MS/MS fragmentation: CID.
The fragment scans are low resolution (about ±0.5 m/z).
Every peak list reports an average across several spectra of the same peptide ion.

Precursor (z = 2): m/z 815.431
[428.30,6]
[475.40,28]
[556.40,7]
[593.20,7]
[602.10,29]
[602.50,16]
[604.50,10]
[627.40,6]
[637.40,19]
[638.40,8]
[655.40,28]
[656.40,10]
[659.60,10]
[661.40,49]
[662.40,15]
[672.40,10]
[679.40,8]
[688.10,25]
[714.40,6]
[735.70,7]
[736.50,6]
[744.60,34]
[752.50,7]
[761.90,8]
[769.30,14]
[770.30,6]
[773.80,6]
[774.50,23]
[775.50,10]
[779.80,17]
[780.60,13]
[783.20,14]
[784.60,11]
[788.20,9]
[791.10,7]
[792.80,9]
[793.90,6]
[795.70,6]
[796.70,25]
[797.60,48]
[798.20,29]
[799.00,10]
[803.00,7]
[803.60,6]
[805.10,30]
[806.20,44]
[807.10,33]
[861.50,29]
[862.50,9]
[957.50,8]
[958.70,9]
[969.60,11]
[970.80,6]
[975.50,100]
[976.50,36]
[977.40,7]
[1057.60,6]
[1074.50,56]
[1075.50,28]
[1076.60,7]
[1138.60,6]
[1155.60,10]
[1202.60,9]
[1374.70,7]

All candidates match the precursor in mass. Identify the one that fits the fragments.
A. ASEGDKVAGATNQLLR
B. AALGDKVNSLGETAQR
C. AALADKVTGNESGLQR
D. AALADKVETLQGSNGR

Option B, AALGDKVNSLGETAQR. Compare the matched b and y ions: 3 for A, 20 for B, 6 for C and 5 for D.

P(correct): 0.99
Peak assignments: y9 = 975.50, y10 = 1074.50, y6 = 661.40, parent-18^2 = 806.20, y9 13C = 976.50, y14^2 = 744.60, y11^2 = 602.10, y8 = 861.50, b7 = 655.40, y10 13C = 1075.50, y4 = 475.40, y13^2 = 688.10, y7 = 774.50, b7-18 = 637.40, y6 13C = 662.40, b10 = 969.60, b12 = 1155.60, y12^2 = 659.60, y7 13C = 775.50, b7 13C = 656.40, y8 13C = 862.50, y11 = 1202.60, y9-18 = 957.50, b6 = 556.40, b8-17 = 752.50, y13 = 1374.70, a7 = 627.40, b5 = 428.30, y10-17 = 1057.60, b12-17 = 1138.60